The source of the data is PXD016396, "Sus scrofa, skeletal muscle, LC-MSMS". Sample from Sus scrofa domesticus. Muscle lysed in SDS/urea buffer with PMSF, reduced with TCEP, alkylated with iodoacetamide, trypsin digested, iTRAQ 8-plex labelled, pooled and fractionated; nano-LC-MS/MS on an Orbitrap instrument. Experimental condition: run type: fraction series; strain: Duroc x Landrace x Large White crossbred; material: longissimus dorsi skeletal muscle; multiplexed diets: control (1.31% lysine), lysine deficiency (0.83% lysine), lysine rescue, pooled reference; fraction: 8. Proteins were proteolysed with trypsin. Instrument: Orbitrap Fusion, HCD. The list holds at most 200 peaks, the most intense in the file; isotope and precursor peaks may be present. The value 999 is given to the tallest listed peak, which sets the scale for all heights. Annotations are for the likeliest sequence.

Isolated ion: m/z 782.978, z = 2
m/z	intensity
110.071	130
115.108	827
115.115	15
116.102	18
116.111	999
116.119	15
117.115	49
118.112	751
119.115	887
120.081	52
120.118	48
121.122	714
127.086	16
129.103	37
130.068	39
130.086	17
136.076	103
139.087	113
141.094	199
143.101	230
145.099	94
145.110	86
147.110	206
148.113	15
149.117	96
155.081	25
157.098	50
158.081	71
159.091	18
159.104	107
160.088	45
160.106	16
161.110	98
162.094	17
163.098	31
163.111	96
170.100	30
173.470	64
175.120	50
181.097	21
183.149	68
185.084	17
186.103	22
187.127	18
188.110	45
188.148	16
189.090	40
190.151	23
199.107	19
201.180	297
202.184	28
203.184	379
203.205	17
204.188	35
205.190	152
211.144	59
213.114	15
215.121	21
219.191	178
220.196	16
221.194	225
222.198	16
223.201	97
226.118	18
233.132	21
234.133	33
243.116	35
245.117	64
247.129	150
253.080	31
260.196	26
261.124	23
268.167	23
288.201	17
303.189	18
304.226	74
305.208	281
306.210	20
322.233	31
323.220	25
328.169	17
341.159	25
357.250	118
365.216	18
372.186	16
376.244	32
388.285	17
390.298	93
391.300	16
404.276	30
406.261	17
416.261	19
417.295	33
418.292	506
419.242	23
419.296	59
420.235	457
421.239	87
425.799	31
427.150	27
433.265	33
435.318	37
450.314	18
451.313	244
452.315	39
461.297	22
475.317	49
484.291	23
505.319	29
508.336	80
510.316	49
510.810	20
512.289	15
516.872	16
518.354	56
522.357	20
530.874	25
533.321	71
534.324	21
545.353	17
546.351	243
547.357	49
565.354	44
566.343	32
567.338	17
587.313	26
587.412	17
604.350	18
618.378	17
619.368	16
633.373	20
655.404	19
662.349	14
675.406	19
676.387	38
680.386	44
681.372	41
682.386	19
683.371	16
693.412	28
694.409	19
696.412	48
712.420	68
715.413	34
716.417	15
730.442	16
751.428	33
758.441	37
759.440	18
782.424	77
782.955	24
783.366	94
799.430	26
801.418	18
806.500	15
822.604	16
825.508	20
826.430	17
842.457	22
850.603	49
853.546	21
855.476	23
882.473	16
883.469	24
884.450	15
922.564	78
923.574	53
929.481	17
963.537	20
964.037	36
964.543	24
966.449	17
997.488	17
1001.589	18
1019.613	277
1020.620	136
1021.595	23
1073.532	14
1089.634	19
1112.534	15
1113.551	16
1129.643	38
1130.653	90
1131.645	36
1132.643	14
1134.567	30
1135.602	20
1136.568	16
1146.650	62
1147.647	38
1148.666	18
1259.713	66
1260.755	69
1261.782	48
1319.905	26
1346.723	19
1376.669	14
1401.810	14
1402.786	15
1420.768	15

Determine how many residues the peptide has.
9 residues long.

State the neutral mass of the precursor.
Neutral mass = 2 × (m/z − 1.00728) = 1563.941 Da.

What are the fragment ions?
115.108 tag reporter, 115.115 tag reporter, 116.102 tag reporter, 116.111 tag reporter, 116.119 tag reporter, 117.115 tag reporter, 118.112 tag reporter, 119.115 tag reporter, 120.118 tag reporter, 121.122 tag reporter, 305.208 intact tag, 306.210 intact tag 13C, 365.216 int(PPLG), 390.298 a1, 391.300 a1 13C, 418.292 b1, 419.296 b1 13C, 451.313 y1, 452.315 y1 13C, 508.336 y2, 510.316 y7++, 518.354 a2, 546.351 b2, 547.357 b2 13C, 655.404 y3, 694.409 y4-H2O, 712.420 y4, 825.508 y5, 853.546 b5, 922.564 y6, 923.574 y6 13C, 1019.613 y7, 1020.620 y7 13C, 1130.653 y8-NH3

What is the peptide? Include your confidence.
(itraq8)-IQPPLGFGK(itraq8) - confident